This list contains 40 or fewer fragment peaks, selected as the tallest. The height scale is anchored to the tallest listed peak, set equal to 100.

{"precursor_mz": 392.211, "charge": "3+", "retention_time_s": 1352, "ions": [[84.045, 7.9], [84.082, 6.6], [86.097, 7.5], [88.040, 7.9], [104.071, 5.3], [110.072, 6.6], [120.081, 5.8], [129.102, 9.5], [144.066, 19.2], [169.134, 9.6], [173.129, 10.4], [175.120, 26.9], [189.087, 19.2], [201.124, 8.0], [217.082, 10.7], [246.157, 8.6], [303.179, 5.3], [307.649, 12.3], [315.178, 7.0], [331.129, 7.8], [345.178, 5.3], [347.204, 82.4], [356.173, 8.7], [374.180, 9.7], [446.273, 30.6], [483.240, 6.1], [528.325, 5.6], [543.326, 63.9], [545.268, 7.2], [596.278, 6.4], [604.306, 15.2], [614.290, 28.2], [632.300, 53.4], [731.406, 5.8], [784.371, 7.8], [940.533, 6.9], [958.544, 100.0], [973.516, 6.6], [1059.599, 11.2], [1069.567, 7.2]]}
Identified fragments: 175.12 -> y1 +R, 246.16 -> y2 +A, 347.20 -> y3 +T, 446.27 -> y4 +V, 543.33 -> y5 +P, 731.41 -> y7 +TS, 958.54 -> y9 +AR, 1059.60 -> y10 +T, 217.08 -> b2 +DT, 545.27 -> b5 +ART, 632.30 -> b6 +S, 940.53 -> y9-H2O, 614.29 -> b6-H2O, 307.65 -> b6-H2O^2, 356.17 -> b7-H2O^2, 88.04 -> a1, 189.09 -> a2, 604.31 -> a6, 173.13 -> int(VT-CO), 201.12 -> int(VT)
Putative peptide: DTARTSPVTAR
Confidence: high
Close rivals: none
Elemental formula: C47H83N17O18
Calculated monoisotopic mass: 1173.6102 Da
Matched intensity: 77%
Backbone bonds with an ion: 9 of 10
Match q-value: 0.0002
From protein: DNA replication licensing factor MCM3 (MCM3, P25205)
Taxon: Homo sapiens

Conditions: The sample was sourced from Homo sapiens. Experimental condition: extract: MHC class I immunoprecipitated peptides. Note that the peptides were measured with no protease digestion. The instrument used was orbitrap.